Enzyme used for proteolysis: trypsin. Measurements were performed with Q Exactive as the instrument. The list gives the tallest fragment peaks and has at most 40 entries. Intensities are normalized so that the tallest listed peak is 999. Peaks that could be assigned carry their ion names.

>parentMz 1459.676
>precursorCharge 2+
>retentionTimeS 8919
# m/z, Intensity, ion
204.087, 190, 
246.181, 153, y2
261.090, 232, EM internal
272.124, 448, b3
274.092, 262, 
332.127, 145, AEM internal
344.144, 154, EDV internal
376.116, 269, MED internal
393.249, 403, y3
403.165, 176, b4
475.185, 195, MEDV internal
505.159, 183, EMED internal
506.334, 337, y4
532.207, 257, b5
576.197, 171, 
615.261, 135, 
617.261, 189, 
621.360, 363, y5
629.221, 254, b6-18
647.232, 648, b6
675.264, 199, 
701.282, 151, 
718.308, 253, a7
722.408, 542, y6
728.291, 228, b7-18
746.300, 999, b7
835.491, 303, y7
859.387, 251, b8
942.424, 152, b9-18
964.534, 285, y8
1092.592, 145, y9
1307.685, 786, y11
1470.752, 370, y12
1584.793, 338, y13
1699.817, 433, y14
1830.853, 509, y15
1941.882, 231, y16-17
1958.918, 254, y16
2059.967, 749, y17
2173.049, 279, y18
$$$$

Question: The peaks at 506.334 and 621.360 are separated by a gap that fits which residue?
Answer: A residue mass of 115.027, that of aspartate (D), matches the observed gap of 115.026.

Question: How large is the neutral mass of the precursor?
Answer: 2917.337 Da, found by subtracting 1.00728 from the m/z and multiplying the difference by 2.

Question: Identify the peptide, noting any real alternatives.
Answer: AAEMEDVITQMDNYSQQELTDLFVK
Match confidence: near certain, 99%
Next best: none in contention

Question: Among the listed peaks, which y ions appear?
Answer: y2, y3, y4, y5, y6, y7, y8, y9, y11, y12, y13, y14, y15, y16, y17 and y18.

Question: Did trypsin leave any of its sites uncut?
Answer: There are none.

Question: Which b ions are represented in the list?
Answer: b3, b4, b5, b6, b7 and b8.